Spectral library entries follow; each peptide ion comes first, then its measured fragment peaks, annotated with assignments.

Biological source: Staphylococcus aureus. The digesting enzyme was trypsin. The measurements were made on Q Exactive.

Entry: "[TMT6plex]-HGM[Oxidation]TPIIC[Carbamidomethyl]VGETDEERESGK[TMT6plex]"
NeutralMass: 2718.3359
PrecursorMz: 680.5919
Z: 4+
mz_array: [133.043, 183.149, 211.144, 230.170, 232.111, 260.106, 274.122, 317.128, 367.229, 376.275, 424.250, 433.297, 479.292, 520.329, 571.286, 580.340, 590.325, 608.335, 626.328, 628.307, 644.339, 649.372, 654.323, 672.333, 687.377, 697.365, 723.381, 725.360, 732.850, 741.391, 751.375, 769.386, 788.445, 790.477, 805.473, 810.449, 818.471, 836.465, 853.896, 854.475, 864.460, 882.470, 931.556, 934.515, 967.562, 995.554, 1013.568, 1045.547, 1063.558, 1127.608, 1155.585, 1178.585, 1279.632, 1308.573, 1390.664, 1408.675, 1447.685, 1465.695, 1564.764, 1707.773, 1724.794, 1837.879, 1950.964, 2048.019]
intensity_array: [112, 310, 93, 122, 157, 42, 69, 23, 74, 25, 102, 51, 49, 95, 225, 49, 47, 95, 32, 371, 93, 72, 318, 546, 27, 83, 39, 279, 22, 34, 125, 94, 33, 69, 86, 32, 90, 63, 34, 386, 38, 429, 38, 127, 52, 134, 48, 23, 250, 41, 25, 67, 225, 41, 25, 105, 41, 999, 456, 80, 609, 331, 40, 34]
annotation: ["imm(C(cam))", "int(PI-CO)", "int(PI)", "whole tag", "int(C[Carbamidomethyl]V-CO)", "int(C[Carbamidomethyl]V)", "int(IC[Carbamidomethyl])", "int(C[Carbamidomethyl]VG)", "b1", "y1", "b2", "y2", null, "y3", "b3", null, null, "b4-CH4SO", null, null, "a4", "y4", "b4-H2O", "b4", null, null, null, null, null, "a5", "b5-H2O", "b5", "y5-NH3", null, "y5", null, "b6-CH4SO", null, "y13-H2O++", "a6", "b6-H2O", "b6", "b7-CH4SO", "y6", "a7", "b7", null, "y7-H2O", "y7", null, "b8", "y8", "y9", null, "y10-H2O", "y10", "y11-H2O", "y11", "y12", "y13-NH3", "y13", "y14", "y15", "y16"]
Confidence in the match: near certain, 99%

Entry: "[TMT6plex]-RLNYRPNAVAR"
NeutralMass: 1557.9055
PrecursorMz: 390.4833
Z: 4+
mz_array: [102.055, 110.071, 112.087, 114.066, 115.087, 116.071, 123.117, 136.076, 143.118, 158.092, 175.119, 193.639, 206.660, 212.103, 229.129, 230.170, 238.118, 246.156, 247.196, 344.249, 345.224, 365.239, 369.244, 376.275, 393.233, 416.261, 482.328, 495.323, 513.278, 530.305, 596.371, 613.398, 624.366, 627.357, 748.466, 759.436, 776.460, 890.540, 898.509, 915.535, 946.521, 1012.588, 1039.588, 1060.565, 1071.531, 1081.610, 1084.603, 1098.637, 1109.605, 1110.624, 1126.631, 1143.656, 1152.646, 1169.673, 1173.647, 1180.642, 1186.699, 1197.671, 1214.694, 1285.769, 1330.808, 1401.784, 1460.812, 1462.818]
intensity_array: [148, 368, 254, 114, 253, 149, 152, 390, 86, 245, 707, 98, 191, 113, 244, 964, 133, 999, 101, 102, 457, 192, 245, 215, 320, 304, 90, 128, 95, 188, 108, 137, 98, 379, 230, 110, 149, 215, 136, 841, 210, 119, 158, 161, 111, 109, 263, 149, 95, 195, 495, 159, 131, 231, 158, 104, 633, 133, 111, 342, 374, 134, 115, 104]
annotation: [null, null, "imm(R-NH3)", null, null, null, null, "imm(Y)", null, "y1-NH3", "y1", "b1++", null, "int(PN)", "y2-NH3", "whole tag", null, "y2", null, null, "y3", null, null, null, null, "y4", "b2-NH3", null, "y5-NH3", "y5", "b3-NH3", "b3", null, "y6", "a4", "b4-NH3", "b4", null, null, "b5-NH3", "y8", "b6-NH3", null, "y9", null, null, null, null, null, null, "b7-NH3", "b7", null, null, "y10", null, "a8", "b8-NH3", "b8", null, null, null, null, null]
Confidence in the match: near certain, 99%

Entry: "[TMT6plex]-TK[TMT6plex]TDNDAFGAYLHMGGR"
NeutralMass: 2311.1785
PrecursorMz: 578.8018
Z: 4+
mz_array: [110.072, 112.087, 119.049, 120.081, 136.076, 158.092, 166.061, 175.119, 193.108, 205.097, 207.113, 223.155, 230.077, 230.170, 234.124, 241.112, 248.181, 249.160, 251.150, 269.107, 272.135, 276.134, 289.162, 376.276, 382.190, 400.176, 403.176, 414.213, 420.202, 452.276, 497.228, 522.224, 540.235, 557.261, 566.812, 602.329, 670.345, 688.476, 704.374, 739.892, 789.523, 807.534, 833.408, 904.446, 904.550, 961.466, 1018.594, 1061.633, 1108.535, 1115.609, 1133.620, 1176.663, 1204.657, 1323.730, 1351.725, 1364.751, 1380.750, 1390.738, 1408.746, 1451.788, 1479.784, 1614.852, 1642.848, 1734.598]
intensity_array: [582, 26, 26, 457, 661, 50, 26, 97, 63, 38, 21, 23, 30, 107, 24, 28, 31, 27, 67, 109, 52, 28, 234, 32, 23, 22, 58, 32, 542, 23, 33, 23, 63, 882, 63, 39, 280, 43, 50, 34, 53, 34, 163, 65, 433, 179, 92, 34, 63, 24, 999, 59, 603, 86, 209, 23, 27, 24, 831, 158, 557, 63, 119, 49]
annotation: ["imm(H)", "imm(R-NH3)", null, "imm(F)", "imm(Y)", "y1-NH3", null, "y1", null, "int(FG)", null, "int(LH-CO)", "int(DN)", "whole tag", null, "int(HM-CO)", null, null, "int(LH)", "int(HM)", "y3-NH3", "int(AFG)", "y3", null, "int(LHM)", null, "y4-NH3", "int(YLH)", "y4", null, null, null, "y5-NH3", "y5", null, null, "y6", "b2", null, null, "b3", null, "y7", "y8", "b4", "y9", "b5", null, "y10", "b6-H2O", "b6", "a7", "b7", "a8", "b8", null, "a9", "b9-H2O", "b9", "a10", "b10", "a11", "b11", null]
Confidence in the match: near certain, 99%